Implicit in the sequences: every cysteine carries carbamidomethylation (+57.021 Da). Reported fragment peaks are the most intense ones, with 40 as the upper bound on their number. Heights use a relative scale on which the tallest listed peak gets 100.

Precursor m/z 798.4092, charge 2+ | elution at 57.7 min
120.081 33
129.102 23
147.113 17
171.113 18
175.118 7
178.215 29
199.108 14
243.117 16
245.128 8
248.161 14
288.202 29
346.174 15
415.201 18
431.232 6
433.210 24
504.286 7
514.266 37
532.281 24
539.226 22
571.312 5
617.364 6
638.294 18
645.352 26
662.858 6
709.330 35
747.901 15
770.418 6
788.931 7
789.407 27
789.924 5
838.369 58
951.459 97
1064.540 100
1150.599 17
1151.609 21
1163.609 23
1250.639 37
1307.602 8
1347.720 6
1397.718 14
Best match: TPFSVIIEAVSNM(+31.99)R [0.85]
Mods: dioxidation on M13 | Elemental formula: C69H114N18O23S
Fragment ions:
120.081: immonium F
171.113: a2
175.118: y1
199.108: b2
245.128: internal PF
346.174: b3
415.201: b4-H2O
431.232: internal PFSV
433.210: b4
504.286: a5
514.266: b5-H2O
532.281: b5
539.226: y4
617.364: a6
638.294: y5
645.352: b6
709.330: y6
789.407: precursor-H2O++
838.369: y7
951.459: y8
1064.540: y9
1163.609: y10
1250.639: y11
1397.718: y12

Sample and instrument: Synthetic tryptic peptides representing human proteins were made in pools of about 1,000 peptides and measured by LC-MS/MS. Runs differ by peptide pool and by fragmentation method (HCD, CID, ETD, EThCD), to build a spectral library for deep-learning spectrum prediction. Conditions of this sample: run type: standard; material: synthetic tryptic peptide pool. MS instrument: Orbitrap Fusion ETD | fragmentation: HCD. No biological sample was used; the peptides were synthesised.